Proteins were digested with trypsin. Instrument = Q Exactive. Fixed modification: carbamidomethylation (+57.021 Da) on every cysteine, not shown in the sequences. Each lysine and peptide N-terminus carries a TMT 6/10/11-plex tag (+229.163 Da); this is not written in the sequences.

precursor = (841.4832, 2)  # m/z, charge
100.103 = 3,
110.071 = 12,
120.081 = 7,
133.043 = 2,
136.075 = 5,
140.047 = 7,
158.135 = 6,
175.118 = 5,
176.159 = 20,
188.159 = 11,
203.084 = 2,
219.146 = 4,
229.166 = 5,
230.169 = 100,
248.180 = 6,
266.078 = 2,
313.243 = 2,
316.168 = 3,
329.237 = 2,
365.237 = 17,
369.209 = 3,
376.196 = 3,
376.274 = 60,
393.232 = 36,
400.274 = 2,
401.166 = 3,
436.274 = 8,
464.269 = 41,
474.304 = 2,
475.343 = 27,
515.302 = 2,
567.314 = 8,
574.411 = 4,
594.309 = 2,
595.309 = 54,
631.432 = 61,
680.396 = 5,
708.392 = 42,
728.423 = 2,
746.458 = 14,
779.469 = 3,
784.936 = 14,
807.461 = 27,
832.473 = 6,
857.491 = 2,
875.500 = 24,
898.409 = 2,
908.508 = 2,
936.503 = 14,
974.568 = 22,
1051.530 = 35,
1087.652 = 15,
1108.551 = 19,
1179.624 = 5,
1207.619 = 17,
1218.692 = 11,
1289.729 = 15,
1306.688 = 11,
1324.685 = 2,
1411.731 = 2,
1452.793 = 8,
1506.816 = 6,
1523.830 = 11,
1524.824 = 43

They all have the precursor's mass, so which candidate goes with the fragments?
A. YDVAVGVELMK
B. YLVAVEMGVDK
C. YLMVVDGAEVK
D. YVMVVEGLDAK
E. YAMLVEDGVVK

Option: E; peptide: YAMLVEDGVVK.

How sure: 0.99
What each peak is:
m/z 136.075: imm Y
m/z 203.084: internal AM
m/z 230.169: cleaved tag
m/z 316.168: internal AML
m/z 365.237: a1
m/z 376.274: y1
m/z 393.232: b1
m/z 401.166: internal VEDG
m/z 436.274: a2
m/z 464.269: b2
m/z 475.343: y2
m/z 567.314: a3
m/z 574.411: y3
m/z 595.309: b3
m/z 631.432: y4
m/z 680.396: a4
m/z 708.392: b4
m/z 746.458: y5
m/z 779.469: a5
m/z 807.461: b5
m/z 832.473: p-H2O^2
m/z 857.491: y6-H2O
m/z 875.500: y6
m/z 908.508: a6
m/z 936.503: b6
m/z 974.568: y7
m/z 1051.530: b7
m/z 1087.652: y8
m/z 1108.551: b8
m/z 1179.624: a9
m/z 1207.619: b9
m/z 1218.692: y9
m/z 1289.729: y10
m/z 1306.688: b10